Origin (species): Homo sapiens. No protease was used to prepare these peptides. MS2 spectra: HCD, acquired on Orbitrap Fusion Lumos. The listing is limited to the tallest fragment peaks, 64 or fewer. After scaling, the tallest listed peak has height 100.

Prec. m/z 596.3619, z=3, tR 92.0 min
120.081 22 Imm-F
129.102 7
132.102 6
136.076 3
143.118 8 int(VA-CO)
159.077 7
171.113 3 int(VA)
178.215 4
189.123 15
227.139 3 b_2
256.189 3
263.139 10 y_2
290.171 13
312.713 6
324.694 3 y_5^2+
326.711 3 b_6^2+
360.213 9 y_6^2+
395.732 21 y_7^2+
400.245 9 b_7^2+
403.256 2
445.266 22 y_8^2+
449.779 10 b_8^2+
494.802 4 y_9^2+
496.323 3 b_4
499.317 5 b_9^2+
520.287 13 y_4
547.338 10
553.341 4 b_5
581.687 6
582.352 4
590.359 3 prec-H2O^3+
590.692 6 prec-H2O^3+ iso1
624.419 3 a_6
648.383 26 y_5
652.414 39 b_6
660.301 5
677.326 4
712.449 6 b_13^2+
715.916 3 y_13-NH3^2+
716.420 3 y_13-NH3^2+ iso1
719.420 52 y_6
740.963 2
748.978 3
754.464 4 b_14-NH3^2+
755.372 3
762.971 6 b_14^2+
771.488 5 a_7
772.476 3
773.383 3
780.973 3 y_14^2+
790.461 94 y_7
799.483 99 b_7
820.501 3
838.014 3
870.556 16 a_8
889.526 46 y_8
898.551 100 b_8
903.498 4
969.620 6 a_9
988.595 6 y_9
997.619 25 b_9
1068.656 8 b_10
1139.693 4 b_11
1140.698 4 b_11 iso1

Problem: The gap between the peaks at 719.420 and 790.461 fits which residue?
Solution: A residue mass of 71.037, that of alanine (A), matches the observed gap of 71.041.

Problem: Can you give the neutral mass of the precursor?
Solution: Using (m/z − 1.00728) × 3, the mass is 1786.064 Da.

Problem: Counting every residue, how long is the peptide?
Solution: It contains 16 residues.

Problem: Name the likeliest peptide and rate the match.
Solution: {"[+42.0106]-ALLRGVFVVAAKRTPF": 0.99}

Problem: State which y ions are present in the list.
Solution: y2, y4, y5, y6, y7, y8, y9 and y14.

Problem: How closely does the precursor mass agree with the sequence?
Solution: With a calculated m/z of 596.3612, the error comes to +1.2 ppm.